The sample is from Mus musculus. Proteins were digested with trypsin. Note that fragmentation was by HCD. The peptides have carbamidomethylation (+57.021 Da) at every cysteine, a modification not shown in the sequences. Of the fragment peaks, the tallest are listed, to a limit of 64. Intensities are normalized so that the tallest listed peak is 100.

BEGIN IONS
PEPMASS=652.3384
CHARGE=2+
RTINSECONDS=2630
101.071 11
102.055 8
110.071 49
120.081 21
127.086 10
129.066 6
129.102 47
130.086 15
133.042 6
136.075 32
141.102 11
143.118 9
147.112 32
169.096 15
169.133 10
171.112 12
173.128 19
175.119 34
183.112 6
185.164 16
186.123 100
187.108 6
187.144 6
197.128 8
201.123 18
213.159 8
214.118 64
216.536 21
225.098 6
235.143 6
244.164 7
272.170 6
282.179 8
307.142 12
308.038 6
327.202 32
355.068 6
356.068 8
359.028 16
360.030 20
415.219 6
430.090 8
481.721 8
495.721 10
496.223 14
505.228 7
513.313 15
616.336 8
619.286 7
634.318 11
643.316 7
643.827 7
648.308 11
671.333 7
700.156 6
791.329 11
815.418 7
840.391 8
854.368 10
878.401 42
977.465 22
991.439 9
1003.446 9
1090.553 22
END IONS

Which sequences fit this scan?
NVLVTENNLCK, probability 99%

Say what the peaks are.
102.055	immonium E
129.102	y1-H2O+
130.086	y1-NH3+
133.042	immonium C(cam)
147.112	y1+
186.123	a2+
214.118	b2+
307.142	y2+
327.202	b3+
643.827	prec-NH3++
648.308	y5+
878.401	y7+
977.465	y8+
1090.553	y9+

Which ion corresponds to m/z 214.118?
The annotation at m/z 214.118 is b2+, which stands for the first 2 residues (NV), charge 1+.